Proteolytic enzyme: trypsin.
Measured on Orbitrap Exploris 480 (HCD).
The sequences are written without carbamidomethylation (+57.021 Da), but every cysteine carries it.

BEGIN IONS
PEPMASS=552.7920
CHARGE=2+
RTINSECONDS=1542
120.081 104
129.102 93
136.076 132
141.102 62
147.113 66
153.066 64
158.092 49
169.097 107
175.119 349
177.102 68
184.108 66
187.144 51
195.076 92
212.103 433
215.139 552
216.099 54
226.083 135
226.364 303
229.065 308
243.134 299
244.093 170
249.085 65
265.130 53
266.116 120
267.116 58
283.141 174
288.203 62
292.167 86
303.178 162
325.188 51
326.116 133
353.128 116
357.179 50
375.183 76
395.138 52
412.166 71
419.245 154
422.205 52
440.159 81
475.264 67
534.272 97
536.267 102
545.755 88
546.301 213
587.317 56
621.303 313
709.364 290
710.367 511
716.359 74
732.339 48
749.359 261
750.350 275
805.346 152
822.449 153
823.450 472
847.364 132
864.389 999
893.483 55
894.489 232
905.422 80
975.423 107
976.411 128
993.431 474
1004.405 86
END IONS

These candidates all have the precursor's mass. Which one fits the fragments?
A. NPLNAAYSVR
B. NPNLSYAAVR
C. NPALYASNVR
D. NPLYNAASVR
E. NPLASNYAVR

Option C, NPALYASNVR.

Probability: 99%
Peak assignments:
  136.08 immonium Y
  158.09 y1-NH3
  175.12 y1
  184.11 a2
  195.08 b2-NH3
  212.10 b2
  265.13 b3-H2O
  266.12 b3-NH3
  283.14 b3
  475.26 y4
  546.30 y5
  709.36 y6
  822.45 y7
  893.48 y8
Likely interfering peptide: IENESDMIR (2+), giving b2 243.13, y2 288.20, b3 357.18, y3 419.25, y4 534.27, y5 621.30, y6 750.35, y7 864.39, y8 993.43